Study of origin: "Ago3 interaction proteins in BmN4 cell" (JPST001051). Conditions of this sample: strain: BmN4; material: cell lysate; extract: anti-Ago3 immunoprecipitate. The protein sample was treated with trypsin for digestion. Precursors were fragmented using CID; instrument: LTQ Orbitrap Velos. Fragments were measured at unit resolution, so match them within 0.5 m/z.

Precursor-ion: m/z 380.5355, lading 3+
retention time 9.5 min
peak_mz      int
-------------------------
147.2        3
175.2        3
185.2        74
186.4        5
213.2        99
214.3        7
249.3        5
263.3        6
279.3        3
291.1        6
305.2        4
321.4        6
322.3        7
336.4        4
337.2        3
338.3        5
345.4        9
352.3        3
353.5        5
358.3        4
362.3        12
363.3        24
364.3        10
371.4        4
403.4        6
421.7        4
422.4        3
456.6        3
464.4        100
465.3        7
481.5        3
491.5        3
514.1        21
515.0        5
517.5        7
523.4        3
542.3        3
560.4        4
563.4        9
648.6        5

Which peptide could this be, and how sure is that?
IVMTDYNKR [90%]

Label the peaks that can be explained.
175.2 → y1
464.4 → y7++
514.1 → y8++
213.2 → b2
560.4 → b5
362.3 → b6++
185.2 → a2

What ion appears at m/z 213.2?
Peak m/z 213.2 -> b2: the first 2 residues (IV), charge 1+.

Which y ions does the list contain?
y1, y7 and y8.

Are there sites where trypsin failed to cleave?
Number missed: 1, directly after K8.

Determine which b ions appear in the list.
b2, b5 and b6.